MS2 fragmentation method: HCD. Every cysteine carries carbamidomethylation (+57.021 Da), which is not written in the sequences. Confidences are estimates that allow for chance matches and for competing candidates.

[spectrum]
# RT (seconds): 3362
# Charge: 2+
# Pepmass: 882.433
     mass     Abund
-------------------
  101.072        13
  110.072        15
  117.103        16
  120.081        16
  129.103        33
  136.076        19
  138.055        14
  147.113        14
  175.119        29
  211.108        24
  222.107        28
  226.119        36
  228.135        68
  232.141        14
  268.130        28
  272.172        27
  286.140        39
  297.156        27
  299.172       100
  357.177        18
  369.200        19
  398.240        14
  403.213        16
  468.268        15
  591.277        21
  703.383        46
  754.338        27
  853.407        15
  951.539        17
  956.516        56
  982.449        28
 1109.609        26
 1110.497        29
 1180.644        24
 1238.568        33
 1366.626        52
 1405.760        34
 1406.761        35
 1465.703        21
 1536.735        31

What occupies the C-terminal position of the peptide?
R (arginine).

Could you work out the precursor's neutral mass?
Subtract 1.00728 from the m/z and multiply the result by 2: 1762.851 Da.

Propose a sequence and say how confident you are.
VQAVQQQEVYGMMPR, confident, 99%

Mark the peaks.
y1 175.119 | y2 272.172 | y3 403.213 | y5 591.277 | y6 754.338 | y7 853.407 | y8 982.449 | y10 1238.568 | y11 1366.626 | y12 1465.703 | y13 1536.735 | b2 228.135 | b3 299.172 | b4 398.240 | b2-NH3 211.108 | int QEV 357.177 | immonium Q 101.072 | immonium Y 136.076

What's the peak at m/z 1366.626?
The peak at m/z 1366.626 is y11: the last 11 residues (QQQEVYGMMPR), charge 1+.

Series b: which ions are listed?
b2, b3 and b4.

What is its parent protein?
Spectrin alpha chain, non-erythrocytic 1 (SPTAN1, Q13813), residues 1167 to 1181.

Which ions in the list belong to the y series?
y1, y2, y3, y5, y6, y7, y8, y10, y11, y12 and y13.